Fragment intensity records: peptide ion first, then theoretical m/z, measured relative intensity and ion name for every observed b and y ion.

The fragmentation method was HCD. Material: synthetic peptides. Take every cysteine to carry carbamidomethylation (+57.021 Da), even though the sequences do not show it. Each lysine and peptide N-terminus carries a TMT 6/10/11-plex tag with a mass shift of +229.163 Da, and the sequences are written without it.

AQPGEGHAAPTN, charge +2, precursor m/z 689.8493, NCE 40
133.06  80 = y1
234.11  370 = y2
301.21  210 = b1
331.16  529 = y3
402.20  90 = y4
429.27  749 = b2
453.74  999 = b7++
489.25  360 = b8++
524.77  100 = b9++
526.32  10 = b3
583.34  90 = b4
712.38  300 = b5
769.40  669 = b6
906.46  190 = b7
977.50  130 = b8
1048.54  40 = b9

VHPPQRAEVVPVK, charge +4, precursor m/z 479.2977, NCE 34
233.65  30 = b2++
286.70  140 = y3++
329.24  280 = b1
376.28  629 = y1
382.22  250 = b8+++
415.24  40 = b9+++
448.26  10 = b10+++
466.30  360 = b2
472.79  40 = b6++
475.34  390 = y2
508.30  40 = b7++
572.40  639 = y3
572.82  999 = b8++
622.36  410 = b9++
671.47  20 = y4
671.89  120 = b10++
676.42  60 = y10++
724.94  20 = y11++
1144.64  30 = b8
1243.71  20 = b9

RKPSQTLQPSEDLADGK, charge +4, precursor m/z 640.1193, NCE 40
372.27  30 = b2++
376.28  170 = y1
386.24  60 = b6+++
423.94  80 = b7+++
433.30  999 = y2
464.31  10 = b4++
466.63  370 = b8+++
498.98  20 = b9+++
527.99  50 = b10+++
528.34  100 = b5++
548.32  889 = y3
571.00  20 = b11+++
578.86  290 = b6++
609.34  270 = b12+++
619.36  609 = y4
635.41  400 = b7++
699.44  969 = b8++
732.45  80 = y5
743.53  10 = b2
747.96  20 = b9++
791.48  70 = b10++
847.47  80 = y6
856.00  70 = b11++
913.51  669 = b12++
970.05  10 = b13++
976.51  30 = y7
1156.72  20 = b6
1160.60  10 = y9
1269.80  50 = b7
1397.86  60 = b8

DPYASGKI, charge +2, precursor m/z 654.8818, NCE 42
345.20  999 = b1
442.25  70 = b2
489.36  70 = y2
546.38  130 = y3
589.33  10 = b7++
605.31  140 = b3
633.41  200 = y4
676.35  110 = b4
704.45  160 = y5
763.38  50 = b5
820.40  20 = b6
867.51  80 = y6
964.57  320 = y7

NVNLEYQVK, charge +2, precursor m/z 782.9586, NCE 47
344.21  999 = b1
376.28  320 = y1
443.28  260 = b2
475.34  130 = y2
557.32  410 = b3
603.40  40 = y3
670.41  110 = b4
766.47  40 = y4
799.45  150 = b5
962.51  30 = b6
1090.57  10 = b7

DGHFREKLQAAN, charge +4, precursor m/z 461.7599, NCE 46
133.06  999 = y1
204.10  70 = y2
270.14  180 = b3++
324.50  50 = b6+++
343.68  40 = b4++
345.20  380 = b1
402.22  240 = b2
421.73  80 = b5++
443.59  270 = b7+++
481.28  290 = b8+++
486.25  60 = b6++
523.97  360 = b9+++
539.28  260 = b3
547.65  40 = b10+++
653.38  20 = y9++
664.88  20 = b7++
686.35  40 = b4
721.42  30 = b8++
721.91  30 = y10++
785.45  20 = b9++
971.49  20 = b6

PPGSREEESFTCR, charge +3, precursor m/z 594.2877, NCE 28
175.12  719 = y1
335.15  100 = y2
362.72  589 = b5++
427.24  270 = b6++
436.20  220 = y3
481.30  110 = b3
491.76  939 = b7++
556.28  999 = b8++
568.33  120 = b4
583.27  340 = y4
599.80  320 = b9++
670.30  809 = y5
673.33  609 = b10++
723.86  749 = b11++
727.82  380 = y12++
799.34  430 = y6
803.87  659 = b12++
928.38  220 = y7
1057.43  120 = y8

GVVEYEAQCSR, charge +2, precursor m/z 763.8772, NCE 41
175.12  450 = y1
262.15  180 = y2
287.19  749 = b1
311.14  90 = y5++
386.26  759 = b2
422.18  130 = y3
485.33  480 = b3
550.24  90 = y4
614.37  999 = b4
621.28  509 = y5
750.32  90 = y6
777.43  380 = b5
906.48  420 = b6
913.38  250 = y7
977.51  150 = b7
1042.43  130 = y8
1105.57  40 = b8
1141.49  140 = y9
1240.56  40 = y10

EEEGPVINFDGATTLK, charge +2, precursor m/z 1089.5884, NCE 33
359.21  200 = b1
376.28  490 = y1
488.26  270 = b2
489.36  140 = y2
590.41  140 = y3
617.30  420 = b3
674.32  250 = b4
691.46  120 = y4
752.93  20 = y12++
762.49  60 = y5
771.37  40 = b5
819.51  999 = y6
870.44  380 = b6
934.54  390 = y7
983.52  350 = b7
1081.61  310 = y8
1097.57  180 = b8
1195.65  200 = y9
1244.64  120 = b9
1308.74  90 = y10
1359.66  330 = b10
1504.86  30 = y12
1561.88  50 = y13

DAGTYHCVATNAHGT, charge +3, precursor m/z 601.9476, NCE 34
120.07  10 = y1
177.09  20 = y2
314.15  519 = y3
345.20  110 = b1
385.18  90 = y4
416.23  50 = b2
437.72  729 = b6++
465.71  20 = y9++
473.26  100 = b3
499.23  60 = y5
517.73  999 = b7++
567.27  519 = b8++
574.30  609 = b4
600.27  120 = y6
602.78  490 = b9++
653.31  190 = b10++
671.31  230 = y7
710.33  400 = b11++
730.32  10 = y14++
737.37  939 = b5
745.85  569 = b12++
770.38  140 = y8
874.43  120 = b6
930.41  160 = y9
1034.46  20 = b7
1067.47  20 = y10
1133.52  10 = b8

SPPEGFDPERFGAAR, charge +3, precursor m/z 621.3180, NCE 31
175.12  50 = y1
317.20  80 = b1
339.20  50 = y6++
452.24  999 = y8++
521.28  20 = y5
611.80  70 = y11++
640.35  50 = b4
697.37  30 = b5
724.85  10 = y13++
773.38  100 = b12++
808.90  20 = b13++
844.44  50 = b6
903.48  20 = y8
959.47  320 = b7

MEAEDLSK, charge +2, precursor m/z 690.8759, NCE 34
361.21  350 = b1
376.28  280 = y1
463.31  320 = y2
490.25  500 = b2
561.29  190 = b3
576.39  889 = y3
805.36  999 = b5
820.46  190 = y5
891.50  350 = y6
918.44  210 = b6
1005.48  130 = b7
1020.54  310 = y7